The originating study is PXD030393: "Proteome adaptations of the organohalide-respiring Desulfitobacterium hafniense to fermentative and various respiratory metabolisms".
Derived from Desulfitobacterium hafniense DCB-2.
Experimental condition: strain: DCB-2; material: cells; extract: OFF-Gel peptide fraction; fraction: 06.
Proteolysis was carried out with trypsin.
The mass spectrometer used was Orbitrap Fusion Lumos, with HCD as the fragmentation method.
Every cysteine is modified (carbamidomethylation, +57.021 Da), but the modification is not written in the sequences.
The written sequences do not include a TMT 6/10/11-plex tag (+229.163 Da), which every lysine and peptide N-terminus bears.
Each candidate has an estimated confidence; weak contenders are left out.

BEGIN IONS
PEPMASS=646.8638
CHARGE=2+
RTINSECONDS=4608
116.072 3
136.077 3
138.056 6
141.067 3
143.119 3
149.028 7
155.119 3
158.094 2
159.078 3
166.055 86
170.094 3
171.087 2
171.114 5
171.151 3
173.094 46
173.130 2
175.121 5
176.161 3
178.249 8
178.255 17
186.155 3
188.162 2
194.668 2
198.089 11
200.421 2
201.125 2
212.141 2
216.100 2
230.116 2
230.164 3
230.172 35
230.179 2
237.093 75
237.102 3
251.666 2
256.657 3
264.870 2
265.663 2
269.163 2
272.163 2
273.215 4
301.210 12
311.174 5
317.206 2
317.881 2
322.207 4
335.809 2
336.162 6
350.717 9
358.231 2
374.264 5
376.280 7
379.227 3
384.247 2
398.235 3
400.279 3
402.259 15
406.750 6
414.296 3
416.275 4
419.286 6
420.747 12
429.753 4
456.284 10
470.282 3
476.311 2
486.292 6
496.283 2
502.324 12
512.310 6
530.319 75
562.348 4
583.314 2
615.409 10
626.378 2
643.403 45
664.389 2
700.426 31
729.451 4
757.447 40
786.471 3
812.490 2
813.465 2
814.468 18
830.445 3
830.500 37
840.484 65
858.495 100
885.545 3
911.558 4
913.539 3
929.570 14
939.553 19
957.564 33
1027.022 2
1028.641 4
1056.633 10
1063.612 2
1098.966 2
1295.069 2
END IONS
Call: ATQLGGTVVAM[+15.9949] [confident, 99%]
Formula: C52[13C]4H98N13[15N]O18S; Calculated mass: 1291.7009 Da; Share of listed intensity explained: 77%; Bond coverage: 10 of 10; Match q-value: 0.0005; Protein match: Glutamate dehydrogenase (Dhaf_4852, B8G0B1); Residues: 248-258; Taxon: Desulfitobacterium hafniense; Precursor neutral mass: 1291.713 Da; Order taken from the database: none
Ion assignments: int GT-H2O = 141.067, int LG-CO = 143.119, int GT = 159.078, y1 = 166.055, int LG = 171.114, y2-CH4SO = 173.094, int TV-CO = 173.130, int GGT-H2O = 198.089, int TV = 201.125, int GGT = 216.100, int TQ = 230.116, whole tag = 230.172, y2 = 237.093, y3-CH4SO = 272.163, a1 = 273.215, b1 = 301.210, y3 = 336.162, a2 = 374.264, b2-H2O = 384.247, b2 = 402.259, a3 = 502.324, b3-H2O = 512.310, b3 = 530.319, a4 = 615.409, b4-NH3 = 626.378, b4 = 643.403, b5 = 700.426, a6 = 729.451, b6 = 757.447, a7 = 830.500, b7-H2O = 840.484, b7 = 858.495, a8 = 929.570, b8-H2O = 939.553, b8 = 957.564, a9 = 1028.641, b9 = 1056.633